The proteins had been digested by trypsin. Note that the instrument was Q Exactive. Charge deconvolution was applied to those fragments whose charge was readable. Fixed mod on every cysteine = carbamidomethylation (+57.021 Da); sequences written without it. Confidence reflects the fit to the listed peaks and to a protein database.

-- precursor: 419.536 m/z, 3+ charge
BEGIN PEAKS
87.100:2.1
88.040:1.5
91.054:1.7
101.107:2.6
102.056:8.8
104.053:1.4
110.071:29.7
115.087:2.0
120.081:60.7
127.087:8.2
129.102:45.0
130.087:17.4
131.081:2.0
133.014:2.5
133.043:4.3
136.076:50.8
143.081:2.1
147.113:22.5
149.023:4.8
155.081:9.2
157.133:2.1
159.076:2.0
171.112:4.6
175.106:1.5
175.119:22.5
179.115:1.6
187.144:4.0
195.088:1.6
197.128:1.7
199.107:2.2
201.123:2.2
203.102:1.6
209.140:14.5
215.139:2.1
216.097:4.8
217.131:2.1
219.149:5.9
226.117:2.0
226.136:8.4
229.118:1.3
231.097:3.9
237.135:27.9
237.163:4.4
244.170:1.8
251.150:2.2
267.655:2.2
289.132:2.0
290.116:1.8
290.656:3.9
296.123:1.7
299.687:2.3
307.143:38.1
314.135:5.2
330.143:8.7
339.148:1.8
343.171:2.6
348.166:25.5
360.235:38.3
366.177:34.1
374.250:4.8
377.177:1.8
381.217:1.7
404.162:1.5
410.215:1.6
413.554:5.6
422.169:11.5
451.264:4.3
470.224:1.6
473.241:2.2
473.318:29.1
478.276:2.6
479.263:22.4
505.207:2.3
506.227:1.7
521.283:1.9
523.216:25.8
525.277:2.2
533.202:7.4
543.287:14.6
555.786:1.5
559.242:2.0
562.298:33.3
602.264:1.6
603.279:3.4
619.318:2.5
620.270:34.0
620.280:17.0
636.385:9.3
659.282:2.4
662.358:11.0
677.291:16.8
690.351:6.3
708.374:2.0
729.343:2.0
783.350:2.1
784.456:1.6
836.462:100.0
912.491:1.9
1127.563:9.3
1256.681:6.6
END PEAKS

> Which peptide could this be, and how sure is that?
HVEITGPTDCK (prob. 99%)

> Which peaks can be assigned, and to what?
  88.040 immonium D
  101.107 immonium K
  102.056 immonium E
  110.071 immonium H
  129.102 y1-H2O
  130.087 y1-NH3
  133.043 immonium C(cam)
  147.113 y1
  209.140 a2
  237.135 b2
  289.132 y2-H2O
  290.116 y2-NH3
  290.656 b5 2+
  296.123 int(PTD-H2O)
  307.143 y2
  314.135 int(PTD)
  330.143 y6-H2O 2+
  339.148 y6 2+
  348.166 b3-H2O
  366.177 b3
  404.162 y3-H2O
  422.169 y3
  451.264 a4
  479.263 b4
  505.207 y4-H2O
  523.216 y4
  562.298 b5-H2O
  602.264 y5-H2O
  619.318 b6-H2O
  620.270 y5
  659.282 y6-H2O
  677.291 y6